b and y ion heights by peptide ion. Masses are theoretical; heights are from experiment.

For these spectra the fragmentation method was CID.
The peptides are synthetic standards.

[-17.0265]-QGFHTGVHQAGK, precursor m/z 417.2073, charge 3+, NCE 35
147.11 8 y1
169.06 2 b2
204.13 6 y2
270.65 66 y5++
275.17 25 y3
306.13 17 b6++
316.13 1 b3
320.18 7 y6++
348.69 29 y7++
355.67 5 b7++
399.22 100 y8++
403.23 53 y4
424.20 10 b8++
453.19 37 b4
467.75 25 y9++
488.23 68 b9++
523.74 51 b10++
540.29 27 y5
541.28 13 y10++
552.25 62 b11++
554.24 17 b5
611.26 21 b6
639.36 2 y6
696.38 4 y7
710.33 56 b7
847.38 10 b8

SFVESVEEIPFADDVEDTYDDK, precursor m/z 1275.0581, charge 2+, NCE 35
540.23 2 y4
641.28 2 y5
643.26 1 y11++
649.32 1 b6
756.30 5 y6
778.36 1 b7
885.35 4 y7
886.38 1 y15++
907.40 8 b8
984.42 4 y8
1020.49 13 b9
1099.44 3 y9
1214.47 5 y10
1285.51 2 y11
1335.65 1 b12
1432.58 2 y12
1529.63 100 y13
1642.71 9 y14
1664.77 1 b15
1771.75 3 y15
1900.80 4 y16

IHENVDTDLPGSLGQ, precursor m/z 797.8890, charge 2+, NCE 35
317.18 2 y3
461.24 1 y5
558.29 88 y6
593.30 5 b5
639.80 3 b12++
671.37 9 y7
696.34 6 b13++
708.33 4 b6
724.85 7 b14++
786.40 1 y8
809.38 2 b7
887.45 3 y9
924.41 10 b8
1002.47 4 y10
1037.49 100 b9
1134.54 3 b10
1191.56 2 b11
1278.60 5 b12
1391.68 9 b13
1448.70 5 b14